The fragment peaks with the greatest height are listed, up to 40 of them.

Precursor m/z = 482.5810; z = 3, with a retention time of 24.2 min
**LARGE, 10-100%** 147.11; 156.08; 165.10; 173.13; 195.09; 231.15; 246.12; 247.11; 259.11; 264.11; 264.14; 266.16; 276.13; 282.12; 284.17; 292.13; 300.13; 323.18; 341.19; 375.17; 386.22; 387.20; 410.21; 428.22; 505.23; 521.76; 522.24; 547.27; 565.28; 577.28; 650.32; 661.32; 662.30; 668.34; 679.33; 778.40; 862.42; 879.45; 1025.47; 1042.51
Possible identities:
1) KFQYTVNHSGHK	near certain, 99%
PTMs: none | Chemical formula: C65H96N20O18 | Calculated mass: 1444.7211 Da | Cleavages seen: 9 of 11 | Observed mass: 1444.721 Da | Order taken from the database: K1-Q3
Ion assignments: 147.11: y1, 195.09: int(GH), 264.11: int(HSG-H2O), 264.14: int(QY-CO), 266.16: y2-H2O, 276.13: int(FQ), 282.12: int(HSG), 284.17: y2, 292.13: int(QY), 323.18: y3-H2O, 341.19: y3, 386.22: b3-H2O, 387.20: b3-NH3, 410.21: y4-H2O, 428.22: y4, 521.76: y9++, 547.27: y5-H2O, 565.28: y5, 661.32: y6-H2O, 662.30: y6-NH3, 668.34: b5, 679.33: y6, 778.40: y7, 862.42: y8-NH3, 879.45: y8, 1025.47: y9-NH3, 1042.51: y9

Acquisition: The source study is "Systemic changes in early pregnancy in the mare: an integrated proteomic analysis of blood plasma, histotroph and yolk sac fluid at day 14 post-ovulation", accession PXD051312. The sample originates from Equus caballus. The protease here was trypsin. The technique used to fragment the peptides was HCD.